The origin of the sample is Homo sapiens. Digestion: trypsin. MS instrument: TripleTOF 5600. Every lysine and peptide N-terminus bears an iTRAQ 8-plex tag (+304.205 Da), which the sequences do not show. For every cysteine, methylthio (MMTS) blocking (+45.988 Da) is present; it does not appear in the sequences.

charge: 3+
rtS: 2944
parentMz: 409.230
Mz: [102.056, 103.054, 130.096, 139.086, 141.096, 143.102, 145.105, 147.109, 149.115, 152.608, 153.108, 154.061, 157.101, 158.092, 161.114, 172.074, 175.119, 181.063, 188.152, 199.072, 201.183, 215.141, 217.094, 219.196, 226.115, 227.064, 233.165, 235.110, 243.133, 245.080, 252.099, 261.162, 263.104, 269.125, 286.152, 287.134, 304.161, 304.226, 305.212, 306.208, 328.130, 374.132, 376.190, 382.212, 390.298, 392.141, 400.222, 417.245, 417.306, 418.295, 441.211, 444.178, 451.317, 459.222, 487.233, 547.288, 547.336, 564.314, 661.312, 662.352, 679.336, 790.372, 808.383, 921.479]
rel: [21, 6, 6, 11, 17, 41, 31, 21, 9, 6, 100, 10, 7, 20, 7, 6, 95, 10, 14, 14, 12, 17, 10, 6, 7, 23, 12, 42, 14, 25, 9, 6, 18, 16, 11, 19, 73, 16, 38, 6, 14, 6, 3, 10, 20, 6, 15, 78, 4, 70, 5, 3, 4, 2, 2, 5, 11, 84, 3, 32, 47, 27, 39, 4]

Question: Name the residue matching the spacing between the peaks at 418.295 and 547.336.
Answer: The gap is 129.041, which matches glutamate (E), residue mass 129.043.

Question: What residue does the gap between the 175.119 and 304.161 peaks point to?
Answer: Spacing 129.042 -> glutamate (E), residue mass 129.043.

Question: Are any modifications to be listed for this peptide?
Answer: None to report.

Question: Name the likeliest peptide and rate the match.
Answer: IEDFLER
Posterior probability: 0.99

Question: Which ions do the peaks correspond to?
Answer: 175.119 is y1; 304.161 is y2; 417.245 is y3; 564.314 is y4; 679.336 is y5; 808.383 is y6; 418.295 is b1; 547.336 is b2; 158.092 is y1-17; 286.152 is y2-18; 287.134 is y2-17; 400.222 is y3-17; 547.288 is y4-17; 790.372 is y6-18; 390.298 is a1; 243.133 is internal LE; 263.104 is internal DF; 374.132 is internal EDF-18; 392.141 is internal EDF; 305.212 is tag ion